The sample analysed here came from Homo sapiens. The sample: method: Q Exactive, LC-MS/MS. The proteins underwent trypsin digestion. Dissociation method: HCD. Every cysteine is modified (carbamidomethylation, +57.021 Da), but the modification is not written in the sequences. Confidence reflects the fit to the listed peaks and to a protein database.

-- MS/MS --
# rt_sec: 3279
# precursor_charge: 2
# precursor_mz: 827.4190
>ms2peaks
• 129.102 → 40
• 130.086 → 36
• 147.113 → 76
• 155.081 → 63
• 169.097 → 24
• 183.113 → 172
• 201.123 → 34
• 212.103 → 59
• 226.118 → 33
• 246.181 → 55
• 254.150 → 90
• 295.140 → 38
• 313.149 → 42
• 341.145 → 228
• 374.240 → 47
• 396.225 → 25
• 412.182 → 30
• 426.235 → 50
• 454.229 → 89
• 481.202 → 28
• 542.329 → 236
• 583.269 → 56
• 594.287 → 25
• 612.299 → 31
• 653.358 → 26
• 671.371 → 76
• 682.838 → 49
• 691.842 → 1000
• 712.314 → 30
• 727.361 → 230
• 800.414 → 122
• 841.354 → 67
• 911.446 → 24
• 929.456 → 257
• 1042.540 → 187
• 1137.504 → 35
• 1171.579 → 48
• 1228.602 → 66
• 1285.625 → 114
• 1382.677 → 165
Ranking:
* ISAPGGEIEEEPAGAVK (99%)
Modifications: none | Molecular formula: C71H116N18O27 | Theoretical neutral mass: 1652.8257 Da | Error: -1.4 ppm | Matched intensity: 94% | Protein: Dysferlin (DYSF, O75923) | Protein's organism: Homo sapiens | Stretches of unproven order: I1-S2, P12-A13, G14-A15
Fragment ions: y1-18 129.102 | y1-17 130.086 | y1 147.113 | PG internal 155.081 | AP internal 169.097 | b2-18 183.113 | b2 201.123 | PGG internal 212.103 | APG internal 226.118 | y2 246.181 | b3-18 254.150 | SAPG internal 313.149 | PGGE internal 341.145 | y4 374.240 | PAGAV internal 396.225 | b5 426.235 | PGGEI internal 454.229 | y6 542.329 | PGGEIE internal 583.269 | b7-18 594.287 | b7 612.299 | y7-18 653.358 | y7 671.371 | y14-18^2 682.838 | y14^2 691.842 | y15^2 727.361 | y8 800.414 | y9-18 911.446 | y9 929.456 | y10 1042.540 | y11 1171.579 | y12 1228.602 | y13 1285.625 | y14 1382.677